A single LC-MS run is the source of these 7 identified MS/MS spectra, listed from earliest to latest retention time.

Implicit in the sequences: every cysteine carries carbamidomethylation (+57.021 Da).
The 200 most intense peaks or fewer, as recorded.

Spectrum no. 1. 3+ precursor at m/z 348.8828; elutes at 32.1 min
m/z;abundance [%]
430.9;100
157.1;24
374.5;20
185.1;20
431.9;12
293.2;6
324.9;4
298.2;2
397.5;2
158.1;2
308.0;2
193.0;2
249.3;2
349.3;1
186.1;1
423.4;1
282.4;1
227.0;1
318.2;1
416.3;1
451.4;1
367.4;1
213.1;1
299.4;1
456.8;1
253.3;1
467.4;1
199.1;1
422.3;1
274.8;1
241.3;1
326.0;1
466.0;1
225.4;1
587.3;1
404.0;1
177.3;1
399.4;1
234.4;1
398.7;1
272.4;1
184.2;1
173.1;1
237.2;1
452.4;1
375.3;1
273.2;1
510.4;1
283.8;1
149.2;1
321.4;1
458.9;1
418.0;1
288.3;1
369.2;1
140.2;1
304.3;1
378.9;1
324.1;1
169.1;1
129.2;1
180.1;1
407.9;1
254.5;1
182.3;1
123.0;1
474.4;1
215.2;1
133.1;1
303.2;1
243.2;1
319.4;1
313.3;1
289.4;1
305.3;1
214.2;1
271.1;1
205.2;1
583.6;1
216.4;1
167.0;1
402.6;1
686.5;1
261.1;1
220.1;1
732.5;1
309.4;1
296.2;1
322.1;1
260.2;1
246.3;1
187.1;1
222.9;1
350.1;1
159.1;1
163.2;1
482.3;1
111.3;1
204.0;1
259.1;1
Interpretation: ALLVLM[+15.9949]GRR, 90%
Calculated mass: 1043.6274 Da
Precursor error: -0.8 ppm
What each peak is:
a2 or y1-H2O 157.1
b2 185.1
b3 298.2
y5++ 324.9
y6++ 374.5
b4 397.5
y7++ 430.9

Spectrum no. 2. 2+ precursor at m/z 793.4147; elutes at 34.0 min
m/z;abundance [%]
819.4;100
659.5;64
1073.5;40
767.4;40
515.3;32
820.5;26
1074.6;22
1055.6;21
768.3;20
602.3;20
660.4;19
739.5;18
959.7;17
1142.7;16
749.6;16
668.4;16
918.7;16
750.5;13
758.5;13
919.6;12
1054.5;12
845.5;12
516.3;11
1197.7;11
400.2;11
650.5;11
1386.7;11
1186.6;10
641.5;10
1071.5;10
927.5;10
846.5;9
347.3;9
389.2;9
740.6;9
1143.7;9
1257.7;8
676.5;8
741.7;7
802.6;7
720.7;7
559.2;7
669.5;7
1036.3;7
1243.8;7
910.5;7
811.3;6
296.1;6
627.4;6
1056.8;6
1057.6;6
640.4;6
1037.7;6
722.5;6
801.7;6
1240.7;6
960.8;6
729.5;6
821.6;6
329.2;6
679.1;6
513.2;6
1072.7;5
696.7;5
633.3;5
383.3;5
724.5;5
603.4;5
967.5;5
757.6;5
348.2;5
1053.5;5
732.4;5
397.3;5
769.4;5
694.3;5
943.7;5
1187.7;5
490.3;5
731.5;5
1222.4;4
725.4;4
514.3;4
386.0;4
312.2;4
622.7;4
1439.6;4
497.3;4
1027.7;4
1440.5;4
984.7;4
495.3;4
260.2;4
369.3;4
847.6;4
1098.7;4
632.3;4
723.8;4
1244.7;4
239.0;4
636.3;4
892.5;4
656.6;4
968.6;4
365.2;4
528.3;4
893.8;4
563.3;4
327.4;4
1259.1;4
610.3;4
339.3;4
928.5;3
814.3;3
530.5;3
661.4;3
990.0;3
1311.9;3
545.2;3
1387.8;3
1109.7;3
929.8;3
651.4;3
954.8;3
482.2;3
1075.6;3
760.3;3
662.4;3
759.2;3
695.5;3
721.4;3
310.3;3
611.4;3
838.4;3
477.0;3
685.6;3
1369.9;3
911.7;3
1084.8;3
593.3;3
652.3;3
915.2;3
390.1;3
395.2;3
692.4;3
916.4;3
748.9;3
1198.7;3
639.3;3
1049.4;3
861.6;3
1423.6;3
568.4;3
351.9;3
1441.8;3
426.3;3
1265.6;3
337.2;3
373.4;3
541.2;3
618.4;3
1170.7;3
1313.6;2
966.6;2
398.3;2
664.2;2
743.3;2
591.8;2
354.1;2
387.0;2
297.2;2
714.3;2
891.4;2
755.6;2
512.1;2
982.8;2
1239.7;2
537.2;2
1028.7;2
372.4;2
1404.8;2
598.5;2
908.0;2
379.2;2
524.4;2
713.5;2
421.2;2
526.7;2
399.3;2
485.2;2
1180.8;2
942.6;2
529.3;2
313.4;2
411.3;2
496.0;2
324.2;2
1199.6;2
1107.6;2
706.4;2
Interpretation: AQEAINNSVGSPASIK, 99%
Calculated mass: 1584.8107 Da
Precursor error: +2.6 ppm
What each peak is:
y2 260.2
b3-NH3 312.2
y3 347.3
b4 400.2
a5 485.2
b5-H2O 495.3
b5 513.2
y5 515.3
y5 M+1 516.3
y6 602.3
y6 M+1 603.4
b6-NH3 610.3
y7 659.5
y7 M+1 660.4
y8 758.5
y9 845.5
b9 927.5
b9 M+1 928.5
y10 959.7
y10 M+1 960.8
b11-H2O 1053.5
b11-NH3 1054.5
y11-H2O 1055.6
b11 1071.5
y11 1073.5
y11 M+1 1074.6
y12 1186.6
y12 M+1 1187.7
y13-NH3 1240.7
y13 1257.7
y14 1386.7
y14 M+1 1387.8
b15 1439.6
b15 M+1 1440.5

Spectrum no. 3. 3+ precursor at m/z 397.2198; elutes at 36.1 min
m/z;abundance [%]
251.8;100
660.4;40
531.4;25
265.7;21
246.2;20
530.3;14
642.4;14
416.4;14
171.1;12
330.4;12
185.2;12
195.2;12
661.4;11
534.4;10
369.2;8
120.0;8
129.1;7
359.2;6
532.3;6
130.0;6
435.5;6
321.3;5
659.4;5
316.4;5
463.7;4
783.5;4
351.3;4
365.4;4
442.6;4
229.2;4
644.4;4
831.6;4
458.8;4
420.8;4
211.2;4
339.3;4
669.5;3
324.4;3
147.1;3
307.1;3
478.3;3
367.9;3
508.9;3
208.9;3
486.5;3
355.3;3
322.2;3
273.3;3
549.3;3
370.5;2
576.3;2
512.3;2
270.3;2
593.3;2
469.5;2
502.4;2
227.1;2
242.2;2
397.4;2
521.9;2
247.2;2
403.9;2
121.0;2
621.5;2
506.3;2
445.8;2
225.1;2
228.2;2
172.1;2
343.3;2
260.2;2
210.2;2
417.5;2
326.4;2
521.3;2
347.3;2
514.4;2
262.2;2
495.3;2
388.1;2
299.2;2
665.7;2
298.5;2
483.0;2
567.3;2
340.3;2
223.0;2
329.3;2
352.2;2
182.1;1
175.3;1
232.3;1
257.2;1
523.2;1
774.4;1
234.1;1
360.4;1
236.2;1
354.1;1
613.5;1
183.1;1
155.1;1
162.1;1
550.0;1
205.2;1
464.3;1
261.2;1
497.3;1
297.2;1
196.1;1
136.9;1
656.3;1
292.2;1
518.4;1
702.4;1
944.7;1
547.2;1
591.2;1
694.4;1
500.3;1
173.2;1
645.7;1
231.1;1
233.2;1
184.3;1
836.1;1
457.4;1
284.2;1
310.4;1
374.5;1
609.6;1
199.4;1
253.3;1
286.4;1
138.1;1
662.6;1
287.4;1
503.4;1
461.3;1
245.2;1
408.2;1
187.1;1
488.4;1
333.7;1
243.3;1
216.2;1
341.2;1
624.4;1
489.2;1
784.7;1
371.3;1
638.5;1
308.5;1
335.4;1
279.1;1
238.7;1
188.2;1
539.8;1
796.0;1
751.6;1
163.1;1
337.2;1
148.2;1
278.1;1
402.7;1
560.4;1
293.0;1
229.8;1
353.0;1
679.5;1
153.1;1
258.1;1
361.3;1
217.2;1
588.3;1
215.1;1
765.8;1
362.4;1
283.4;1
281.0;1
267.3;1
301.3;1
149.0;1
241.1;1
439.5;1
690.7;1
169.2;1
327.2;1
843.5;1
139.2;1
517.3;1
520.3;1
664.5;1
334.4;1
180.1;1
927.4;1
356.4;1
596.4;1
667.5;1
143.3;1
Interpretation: DFPAVDSVLVK, 95%
Calculated mass: 1188.6390 Da
Precursor error: -1.2 ppm
What each peak is:
immonium F 120.0
y1-H2O 129.1
y1 147.1
y2 246.2
b5++ 265.7
y5++ 273.3
y3 359.2
b5 530.3
y6-H2O 642.4
y6 660.4
y6 M+1 661.4

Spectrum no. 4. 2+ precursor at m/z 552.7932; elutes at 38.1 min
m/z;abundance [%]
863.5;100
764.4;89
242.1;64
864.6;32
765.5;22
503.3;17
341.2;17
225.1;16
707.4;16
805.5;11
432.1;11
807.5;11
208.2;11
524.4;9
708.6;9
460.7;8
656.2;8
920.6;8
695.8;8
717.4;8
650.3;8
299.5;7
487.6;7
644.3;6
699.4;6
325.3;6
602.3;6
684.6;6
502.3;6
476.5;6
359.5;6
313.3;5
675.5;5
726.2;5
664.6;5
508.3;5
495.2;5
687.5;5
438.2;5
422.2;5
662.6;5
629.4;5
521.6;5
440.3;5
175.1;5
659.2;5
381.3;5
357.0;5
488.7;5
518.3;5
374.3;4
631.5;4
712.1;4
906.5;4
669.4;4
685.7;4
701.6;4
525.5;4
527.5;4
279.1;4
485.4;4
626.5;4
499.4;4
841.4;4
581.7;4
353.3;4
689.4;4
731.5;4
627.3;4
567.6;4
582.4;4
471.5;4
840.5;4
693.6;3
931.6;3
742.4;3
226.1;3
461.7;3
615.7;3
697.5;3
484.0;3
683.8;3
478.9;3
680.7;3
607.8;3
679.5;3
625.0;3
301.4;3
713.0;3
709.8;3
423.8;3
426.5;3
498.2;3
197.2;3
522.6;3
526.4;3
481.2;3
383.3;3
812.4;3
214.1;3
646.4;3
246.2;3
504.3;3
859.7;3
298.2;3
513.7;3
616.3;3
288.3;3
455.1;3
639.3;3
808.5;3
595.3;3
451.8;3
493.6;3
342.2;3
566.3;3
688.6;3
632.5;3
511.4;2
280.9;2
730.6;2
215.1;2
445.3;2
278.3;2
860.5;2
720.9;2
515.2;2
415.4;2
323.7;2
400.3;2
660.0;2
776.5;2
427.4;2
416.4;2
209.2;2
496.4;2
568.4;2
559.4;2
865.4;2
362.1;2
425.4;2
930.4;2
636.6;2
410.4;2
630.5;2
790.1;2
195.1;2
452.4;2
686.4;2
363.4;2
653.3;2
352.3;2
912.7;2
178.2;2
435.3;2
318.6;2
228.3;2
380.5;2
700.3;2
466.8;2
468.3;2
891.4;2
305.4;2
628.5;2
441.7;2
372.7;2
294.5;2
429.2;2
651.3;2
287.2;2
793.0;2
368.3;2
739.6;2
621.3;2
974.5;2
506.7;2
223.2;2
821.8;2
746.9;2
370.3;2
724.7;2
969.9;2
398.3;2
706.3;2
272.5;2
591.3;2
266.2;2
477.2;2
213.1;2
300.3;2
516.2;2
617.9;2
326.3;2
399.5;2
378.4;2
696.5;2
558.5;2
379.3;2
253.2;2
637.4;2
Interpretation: LQVGGFEQAR, 99%
Calculated mass: 1103.5724 Da
Precursor error: -0.5 ppm
What each peak is:
y1 175.1
a2 214.1
b2-NH3 225.1
b2 242.1
y2 246.2
a3 313.3
b3 341.2
y8++ 432.1
y4 503.3
y4 M+1 504.3
b6 602.3
y5 650.3
y5 M+1 651.3
y6 707.4
y7 764.4
y7 M+1 765.5
b8-H2O 841.4
y8 863.5
y8 M+1 864.6

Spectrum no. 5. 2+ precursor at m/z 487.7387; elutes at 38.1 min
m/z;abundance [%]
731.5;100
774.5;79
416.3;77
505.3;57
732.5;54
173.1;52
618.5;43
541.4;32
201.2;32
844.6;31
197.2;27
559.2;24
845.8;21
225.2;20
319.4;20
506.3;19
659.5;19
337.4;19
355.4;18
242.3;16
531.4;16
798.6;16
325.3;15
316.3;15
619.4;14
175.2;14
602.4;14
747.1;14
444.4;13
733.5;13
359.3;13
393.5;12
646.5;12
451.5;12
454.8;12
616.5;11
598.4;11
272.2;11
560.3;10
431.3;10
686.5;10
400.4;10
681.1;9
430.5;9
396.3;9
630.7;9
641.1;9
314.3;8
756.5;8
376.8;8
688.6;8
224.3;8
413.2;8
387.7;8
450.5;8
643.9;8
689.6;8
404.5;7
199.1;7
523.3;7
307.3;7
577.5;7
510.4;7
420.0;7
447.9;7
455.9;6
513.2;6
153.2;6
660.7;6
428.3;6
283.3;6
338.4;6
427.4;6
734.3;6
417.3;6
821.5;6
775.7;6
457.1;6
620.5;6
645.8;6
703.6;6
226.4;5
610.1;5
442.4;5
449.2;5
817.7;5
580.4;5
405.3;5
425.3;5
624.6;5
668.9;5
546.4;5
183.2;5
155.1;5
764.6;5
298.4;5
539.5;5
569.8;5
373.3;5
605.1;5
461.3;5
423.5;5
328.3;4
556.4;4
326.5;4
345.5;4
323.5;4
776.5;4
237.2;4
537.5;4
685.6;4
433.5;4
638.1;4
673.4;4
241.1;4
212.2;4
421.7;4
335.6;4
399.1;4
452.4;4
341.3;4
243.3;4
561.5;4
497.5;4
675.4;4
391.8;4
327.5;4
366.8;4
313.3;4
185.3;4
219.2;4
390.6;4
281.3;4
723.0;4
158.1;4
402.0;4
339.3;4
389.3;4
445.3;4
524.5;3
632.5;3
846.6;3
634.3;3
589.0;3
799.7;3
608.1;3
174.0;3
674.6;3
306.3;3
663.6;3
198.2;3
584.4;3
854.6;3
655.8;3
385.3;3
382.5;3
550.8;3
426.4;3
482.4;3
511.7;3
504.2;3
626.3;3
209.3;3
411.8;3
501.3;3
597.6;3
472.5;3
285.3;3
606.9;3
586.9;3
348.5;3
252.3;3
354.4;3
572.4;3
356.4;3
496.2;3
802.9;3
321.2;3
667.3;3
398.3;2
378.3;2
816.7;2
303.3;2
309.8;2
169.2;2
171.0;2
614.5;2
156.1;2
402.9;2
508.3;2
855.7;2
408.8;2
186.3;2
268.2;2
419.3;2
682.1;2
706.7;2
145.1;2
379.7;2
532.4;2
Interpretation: SLDGWGSPR, 99%
Calculated mass: 973.4617 Da
Precursor error: +1.1 ppm
What each peak is:
a2 173.1
y1 175.2
b2-H2O 183.2
b2 201.2
y2 272.2
b3 316.3
y3 359.3
b4 373.3
y4 416.3
y4 M+1 417.3
y8++ 444.4
b5-H2O 541.4
b6-H2O 598.4
y5 602.4
b6 616.5
y6 659.5
y6 M+1 660.7
y7 774.5

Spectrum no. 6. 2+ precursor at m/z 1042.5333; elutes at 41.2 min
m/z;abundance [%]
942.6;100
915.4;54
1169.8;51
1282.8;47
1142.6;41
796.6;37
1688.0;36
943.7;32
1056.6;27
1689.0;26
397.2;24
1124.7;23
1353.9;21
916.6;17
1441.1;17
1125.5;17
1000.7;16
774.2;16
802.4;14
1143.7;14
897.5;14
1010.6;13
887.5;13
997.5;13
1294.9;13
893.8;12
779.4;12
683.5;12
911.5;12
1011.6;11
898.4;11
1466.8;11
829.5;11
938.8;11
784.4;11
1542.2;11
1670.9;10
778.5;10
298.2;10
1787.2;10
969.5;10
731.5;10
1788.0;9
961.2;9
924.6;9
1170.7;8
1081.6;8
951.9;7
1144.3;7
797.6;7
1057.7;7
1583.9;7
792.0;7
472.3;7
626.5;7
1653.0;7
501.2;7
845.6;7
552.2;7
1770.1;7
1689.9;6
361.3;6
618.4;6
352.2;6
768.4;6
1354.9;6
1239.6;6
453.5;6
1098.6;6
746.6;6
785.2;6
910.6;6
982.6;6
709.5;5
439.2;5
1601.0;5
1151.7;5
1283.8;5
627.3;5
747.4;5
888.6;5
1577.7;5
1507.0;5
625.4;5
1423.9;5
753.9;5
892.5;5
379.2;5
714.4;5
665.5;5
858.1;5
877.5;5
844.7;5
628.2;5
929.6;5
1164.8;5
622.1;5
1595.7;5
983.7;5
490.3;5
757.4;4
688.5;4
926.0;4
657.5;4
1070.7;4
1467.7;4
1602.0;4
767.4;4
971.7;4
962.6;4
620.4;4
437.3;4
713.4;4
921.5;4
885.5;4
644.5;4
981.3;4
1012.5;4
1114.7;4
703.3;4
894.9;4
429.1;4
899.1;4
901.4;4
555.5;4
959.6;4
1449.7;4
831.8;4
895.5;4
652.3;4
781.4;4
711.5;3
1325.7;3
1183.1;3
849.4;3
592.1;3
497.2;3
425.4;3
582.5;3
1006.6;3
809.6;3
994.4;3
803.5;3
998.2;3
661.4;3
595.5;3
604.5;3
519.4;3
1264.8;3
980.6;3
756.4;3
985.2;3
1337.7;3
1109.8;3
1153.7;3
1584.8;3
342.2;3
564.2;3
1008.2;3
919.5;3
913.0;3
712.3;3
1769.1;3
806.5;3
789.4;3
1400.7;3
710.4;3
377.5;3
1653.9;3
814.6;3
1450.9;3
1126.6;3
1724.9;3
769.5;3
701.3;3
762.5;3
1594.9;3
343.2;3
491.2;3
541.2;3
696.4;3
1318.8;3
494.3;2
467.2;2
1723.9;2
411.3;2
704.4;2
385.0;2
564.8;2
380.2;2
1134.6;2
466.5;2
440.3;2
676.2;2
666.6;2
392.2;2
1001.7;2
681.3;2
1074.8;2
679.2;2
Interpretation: CHVSCSALLNPNLKETIK, 99%
Calculated mass: 2083.0554 Da
Precursor error: -1.6 ppm
What each peak is:
b2 298.2
y3 361.3
b3-H2O 379.2
b3 397.2
y4 490.3
y5 618.4
a6 703.3
y6 or b6 731.5
b7-H2O 784.4
b7-H2O M+1 785.2
b7 802.4
b7 M+1 803.5
y7 845.6
a8 887.5
b8-H2O 897.5
b8 915.4
b8 M+1 916.6
y8-H2O 924.6
y8 942.6
y8 M+1 943.7
b17++ 969.5
b9-H2O 1010.6
y9 1056.6
y9 M+1 1057.7
b10 1142.6
b10 M+1 1143.7
y10-H2O 1151.7
y10 1169.8
y10 M+1 1170.7
b11 1239.6
y11 1282.8
y11 M+1 1283.8
y12 1353.9
y12 M+1 1354.9
y13-NH3 1423.9
b13 1466.8
b13 M+1 1467.7
y14-NH3 1583.9
y14-NH3 M+1 1584.8
b14 1594.9
y14 1601.0
y14 M+1 1602.0
y15-NH3 1670.9
y15 1688.0
y15 M+1 1689.0
b15 1723.9
b15 M+1 1724.9
y16-H2O 1769.1
y16 1787.2
y16 M+1 1788.0

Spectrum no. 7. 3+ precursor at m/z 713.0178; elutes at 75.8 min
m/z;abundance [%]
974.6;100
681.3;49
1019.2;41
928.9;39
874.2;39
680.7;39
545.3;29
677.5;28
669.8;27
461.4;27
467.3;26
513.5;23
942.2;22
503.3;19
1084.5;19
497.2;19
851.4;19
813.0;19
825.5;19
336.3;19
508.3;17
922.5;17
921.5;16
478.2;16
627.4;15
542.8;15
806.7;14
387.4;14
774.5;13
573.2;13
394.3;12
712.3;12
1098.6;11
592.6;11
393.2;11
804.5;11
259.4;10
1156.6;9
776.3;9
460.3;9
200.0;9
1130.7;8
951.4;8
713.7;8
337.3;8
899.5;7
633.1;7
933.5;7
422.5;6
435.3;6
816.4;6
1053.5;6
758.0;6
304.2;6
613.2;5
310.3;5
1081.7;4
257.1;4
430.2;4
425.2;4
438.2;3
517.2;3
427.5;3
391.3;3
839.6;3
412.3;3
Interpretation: [+42.0106]-M[+15.9949]NSSLDYLAYPVIVSNHR, 90%
Calculated mass: 2136.0310 Da
Precursor error: +0.3 ppm
What each peak is:
y4++ 257.1
b2 304.2
b3 391.3
y8++ 461.4
b4 478.2
y9++ 542.8
b5-H2O 573.2
b14++ 813.0
b7-H2O 851.4
y15++ 874.2
y8 921.5
y17++ 974.6
b9 1053.5
y9 1084.5

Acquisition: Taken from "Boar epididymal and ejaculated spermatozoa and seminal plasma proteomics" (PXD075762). The biological source of the sample is Sus scrofa domesticus. Sample details: strain: Pietrain; material: epididymal spermatozoa; health: mature fertile; fraction: gel band 18; extract: SDS extraction, SDS-PAGE in-gel tryptic digest. The digestion used trypsin. The peptide ions were fragmented by CID; the mass spectrometer was LTQ Orbitrap Velos. MS2 resolution: low (0.5 m/z tolerance).